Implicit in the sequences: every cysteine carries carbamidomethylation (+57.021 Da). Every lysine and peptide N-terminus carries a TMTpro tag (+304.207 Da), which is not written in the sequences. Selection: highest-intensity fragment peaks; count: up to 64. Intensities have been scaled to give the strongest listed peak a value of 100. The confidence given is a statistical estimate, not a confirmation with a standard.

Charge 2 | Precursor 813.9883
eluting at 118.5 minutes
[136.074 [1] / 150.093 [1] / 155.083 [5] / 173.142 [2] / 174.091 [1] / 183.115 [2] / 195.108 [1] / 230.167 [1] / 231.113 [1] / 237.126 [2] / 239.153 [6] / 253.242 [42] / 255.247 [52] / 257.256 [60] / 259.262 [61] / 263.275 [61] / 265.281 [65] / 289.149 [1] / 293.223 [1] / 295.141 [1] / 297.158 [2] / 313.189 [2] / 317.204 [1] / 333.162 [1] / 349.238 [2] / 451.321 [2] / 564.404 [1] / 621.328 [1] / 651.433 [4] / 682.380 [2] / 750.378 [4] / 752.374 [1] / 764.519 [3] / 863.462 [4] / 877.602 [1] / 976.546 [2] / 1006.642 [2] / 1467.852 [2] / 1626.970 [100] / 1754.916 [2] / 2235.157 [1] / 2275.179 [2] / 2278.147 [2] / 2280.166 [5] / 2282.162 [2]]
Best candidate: CGVEIISLK (0.90)
Chemical formula: C60[13C]14H129N13[15N]4O20S
Calculated monoisotopic mass: 1625.9672 Da
Error: -3.1 ppm
Intensity explained: 24%
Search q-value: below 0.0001
Order not fixed by the main ion series: C1-V3
Identified fragments: 451.32 y1, 564.40 y2, 651.43 y3, 764.52 y4, 877.60 y5, 1006.64 y6, 621.33 b3, 750.38 b4, 863.46 b5, 976.55 b6, 1626.97 precursor

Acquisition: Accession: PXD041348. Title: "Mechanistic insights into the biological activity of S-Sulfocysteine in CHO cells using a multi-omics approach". The biological material was derived from Cricetulus griseus. Digestion protease: trypsin. The mass spectrometer was timsTOF Pro.